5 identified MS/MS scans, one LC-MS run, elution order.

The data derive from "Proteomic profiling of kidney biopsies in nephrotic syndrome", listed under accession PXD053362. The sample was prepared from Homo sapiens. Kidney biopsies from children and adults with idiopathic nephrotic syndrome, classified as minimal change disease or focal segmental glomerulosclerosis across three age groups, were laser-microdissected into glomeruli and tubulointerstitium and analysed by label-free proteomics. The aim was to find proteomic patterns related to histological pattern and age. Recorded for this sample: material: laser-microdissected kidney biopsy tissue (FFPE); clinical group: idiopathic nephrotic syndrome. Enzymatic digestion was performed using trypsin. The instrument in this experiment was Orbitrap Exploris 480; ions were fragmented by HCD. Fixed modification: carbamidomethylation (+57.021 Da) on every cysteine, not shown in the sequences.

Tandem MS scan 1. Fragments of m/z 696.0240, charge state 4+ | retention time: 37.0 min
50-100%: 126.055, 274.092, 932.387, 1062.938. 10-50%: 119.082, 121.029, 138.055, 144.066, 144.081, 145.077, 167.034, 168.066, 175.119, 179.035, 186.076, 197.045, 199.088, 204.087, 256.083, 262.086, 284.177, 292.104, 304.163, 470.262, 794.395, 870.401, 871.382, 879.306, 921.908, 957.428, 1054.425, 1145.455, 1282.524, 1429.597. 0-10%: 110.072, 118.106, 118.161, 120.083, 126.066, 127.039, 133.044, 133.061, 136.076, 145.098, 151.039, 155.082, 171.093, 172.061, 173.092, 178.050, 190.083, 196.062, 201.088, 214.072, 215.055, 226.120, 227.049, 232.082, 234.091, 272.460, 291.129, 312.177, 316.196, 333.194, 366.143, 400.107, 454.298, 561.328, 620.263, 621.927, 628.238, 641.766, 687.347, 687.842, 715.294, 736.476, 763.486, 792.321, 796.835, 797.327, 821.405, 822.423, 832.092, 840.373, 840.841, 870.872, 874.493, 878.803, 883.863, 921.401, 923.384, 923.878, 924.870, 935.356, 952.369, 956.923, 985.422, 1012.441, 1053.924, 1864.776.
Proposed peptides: {"TCPSSYFHCDNGNCIHR plus O-linked sugar of composition HexNAc1Hex1NeuAc1 (+656.228 Da), site not determined": "90%"}
Fragment annotation:
110.072: immonium H
120.083: immonium F
133.044: immonium C(cam)
136.076: immonium Y
138.055: oxonium HexNAc fragment
144.066: oxonium HexNAc fragment
168.066: oxonium HexNAc-2H2O
175.119: y1
186.076: oxonium HexNAc-H2O
204.087: oxonium HexNAc
234.091: a2
262.086: b2
274.092: oxonium NeuAc-H2O
292.104: oxonium NeuAc
312.177: y2
366.143: oxonium HexHexNAc
621.927: y15^3
628.238: b10^2
641.766: y10^2
715.294: y11^2
796.835: y12^2
870.401: y7
883.863: y14^2
923.384: y15-H2O^2
923.878: y15-NH3^2
932.387: y15^2
985.422: y8
1062.938: Y0^2
1145.455: y9
1282.524: y10
1429.597: y11

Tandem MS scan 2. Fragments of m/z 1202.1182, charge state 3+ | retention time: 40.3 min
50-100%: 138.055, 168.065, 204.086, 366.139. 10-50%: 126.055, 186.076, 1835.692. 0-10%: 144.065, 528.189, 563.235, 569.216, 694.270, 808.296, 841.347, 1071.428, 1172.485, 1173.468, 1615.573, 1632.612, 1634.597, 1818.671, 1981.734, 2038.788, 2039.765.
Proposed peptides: {"DCN[+1971.7189]ATTEFMCNNR": "90%"}
Backbone bonds with an ion: 5 of 12; Organism: Homo sapiens; Residues whose order the peaks leave open: D1-A4, T6-E7, C10-R13
Fragment annotation:
138.055: oxonium HexNAc fragment
144.065: oxonium HexNAc fragment
168.065: oxonium HexNAc-2H2O
186.076: oxonium HexNAc-H2O
204.086: oxonium HexNAc
366.139: oxonium HexHexNAc
528.189: oxonium Hex2HexNAc
563.235: y4
694.270: y5
841.347: y6
1071.428: y8
1172.485: y9
1632.612: Y0
1835.692: Y1
1981.734: Y1+Fuc
2038.788: Y2

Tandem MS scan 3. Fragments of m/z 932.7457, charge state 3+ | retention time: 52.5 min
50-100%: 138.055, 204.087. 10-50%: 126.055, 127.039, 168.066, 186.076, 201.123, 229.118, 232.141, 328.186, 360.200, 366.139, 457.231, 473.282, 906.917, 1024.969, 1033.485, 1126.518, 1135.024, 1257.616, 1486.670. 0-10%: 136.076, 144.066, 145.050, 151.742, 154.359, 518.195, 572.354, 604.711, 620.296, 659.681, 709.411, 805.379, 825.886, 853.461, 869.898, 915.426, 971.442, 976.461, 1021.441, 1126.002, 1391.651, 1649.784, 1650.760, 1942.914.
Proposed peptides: {"DIVEYYNDSNGSHVLQGR and an N-glycan of composition HexNAc2Hex2 (+730.264 Da), position not fixed by the fragments": "90%"}
Fragment annotation:
136.076: immonium Y
138.055: oxonium HexNAc fragment
144.066: oxonium HexNAc fragment
168.066: oxonium HexNAc-2H2O
186.076: oxonium HexNAc-H2O
201.123: a2
204.087: oxonium HexNAc
229.118: b2
232.141: y2
328.186: b3
360.200: y3
366.139: oxonium HexHexNAc
457.231: b4
473.282: y4
572.354: y5
620.296: b5
709.411: y6
805.379: y14^2
853.461: y8
869.898: y15^2
1033.485: Y0^2
1135.024: Y1^2

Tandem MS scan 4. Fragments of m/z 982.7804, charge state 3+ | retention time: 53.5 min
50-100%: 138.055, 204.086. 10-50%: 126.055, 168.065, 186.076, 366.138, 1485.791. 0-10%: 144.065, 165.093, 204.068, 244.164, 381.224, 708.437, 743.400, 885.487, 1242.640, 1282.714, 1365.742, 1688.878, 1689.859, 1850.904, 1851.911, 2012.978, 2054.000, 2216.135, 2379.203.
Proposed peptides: {"AEFN[+1663.6082]ITLIHPK": "90%"}
Backbone bonds with an ion: 3 of 10; Organism: Homo sapiens; Residues whose order the peaks leave open: A1-I5, T6-I8, P10-K11
Fragment annotation:
138.055: oxonium HexNAc fragment
144.065: oxonium HexNAc fragment
168.065: oxonium HexNAc-2H2O
186.076: oxonium HexNAc-H2O
204.086: oxonium HexNAc
244.164: y2
366.138: oxonium HexHexNAc
381.224: y3
708.437: y6
743.400: Y1^2
885.487: b8-NH3
1282.714: Y0
1485.791: Y1
1688.878: Y2
1850.904: Y3
1851.911: Y3 13C
2012.978: Y4

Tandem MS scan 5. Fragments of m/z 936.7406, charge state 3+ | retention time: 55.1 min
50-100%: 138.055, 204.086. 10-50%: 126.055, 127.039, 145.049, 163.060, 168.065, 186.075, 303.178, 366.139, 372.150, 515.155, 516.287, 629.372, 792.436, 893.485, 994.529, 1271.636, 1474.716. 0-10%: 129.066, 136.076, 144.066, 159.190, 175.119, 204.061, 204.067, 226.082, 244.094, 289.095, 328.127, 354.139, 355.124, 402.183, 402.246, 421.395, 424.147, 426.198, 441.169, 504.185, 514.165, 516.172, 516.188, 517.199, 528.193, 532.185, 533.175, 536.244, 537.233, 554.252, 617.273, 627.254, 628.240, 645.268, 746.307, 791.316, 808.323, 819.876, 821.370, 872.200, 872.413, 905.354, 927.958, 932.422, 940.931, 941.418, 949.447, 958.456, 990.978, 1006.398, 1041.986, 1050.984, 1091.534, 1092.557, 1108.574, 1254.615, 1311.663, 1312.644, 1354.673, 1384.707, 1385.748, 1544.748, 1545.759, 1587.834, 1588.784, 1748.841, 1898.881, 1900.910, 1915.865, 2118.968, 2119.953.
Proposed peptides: {"QDQCIYN[+892.3172]TTYLNVQR": "90%"}
Backbone bonds with an ion: 13 of 14; Organism: Homo sapiens; Residues whose order the peaks leave open: Q1-D2
Fragment annotation:
136.076: immonium Y
138.055: oxonium HexNAc fragment
144.066: oxonium HexNAc fragment
168.065: oxonium HexNAc-2H2O
175.119: y1
186.075: oxonium HexNAc-H2O
204.086: oxonium HexNAc
226.082: b2-H2O
244.094: b2
289.095: internal QC
303.178: y2
354.139: b3-H2O
355.124: b3-NH3
366.139: oxonium HexHexNAc
372.150: b3
402.183: internal QCI
402.246: y3
504.185: a4
514.165: b4-H2O
515.155: b4-NH3
516.287: y4
528.193: oxonium Hex2HexNAc
532.185: b4
617.273: a5
627.254: b5-H2O
628.240: b5-NH3
629.372: y5
645.268: b5
791.316: b6-NH3
792.436: y6
808.323: b6
893.485: y7
905.354: b7-NH3
958.456: Y0^2
994.529: y8
1006.398: b8-NH3
1091.534: y9-NH3
1108.574: y9
1254.615: y10-NH3
1271.636: y10
1384.707: y11
1544.748: y12
1545.759: y12 13C
2118.968: Y1